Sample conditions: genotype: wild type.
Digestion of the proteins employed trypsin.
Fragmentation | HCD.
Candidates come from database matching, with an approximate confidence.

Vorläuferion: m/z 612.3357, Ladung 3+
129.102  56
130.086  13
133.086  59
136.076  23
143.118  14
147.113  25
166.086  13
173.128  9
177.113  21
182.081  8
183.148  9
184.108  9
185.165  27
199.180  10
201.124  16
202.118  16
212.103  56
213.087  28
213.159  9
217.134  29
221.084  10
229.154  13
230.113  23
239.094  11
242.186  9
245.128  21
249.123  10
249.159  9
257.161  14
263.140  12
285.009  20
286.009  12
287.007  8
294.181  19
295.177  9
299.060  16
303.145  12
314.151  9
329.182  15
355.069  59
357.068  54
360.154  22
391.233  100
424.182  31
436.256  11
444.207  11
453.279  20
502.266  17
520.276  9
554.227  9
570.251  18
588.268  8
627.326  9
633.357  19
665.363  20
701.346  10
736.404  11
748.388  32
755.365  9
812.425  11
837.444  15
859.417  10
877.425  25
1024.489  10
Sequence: (cam)-TAVDSGIALLTNFQVTK - favoured, 75%
Precursor neutral mass: 1833.985 Da
Annotation: y1-H2O = 129.10, y1-NH3 = 130.09, y1 = 147.11, a2 = 202.12, b2-H2O = 212.10, b2 = 230.11, b3 = 329.18, b4 = 444.21, b6-H2O = 570.25, b6 = 588.27, b7 = 701.35, y6 = 736.40, y7 = 837.44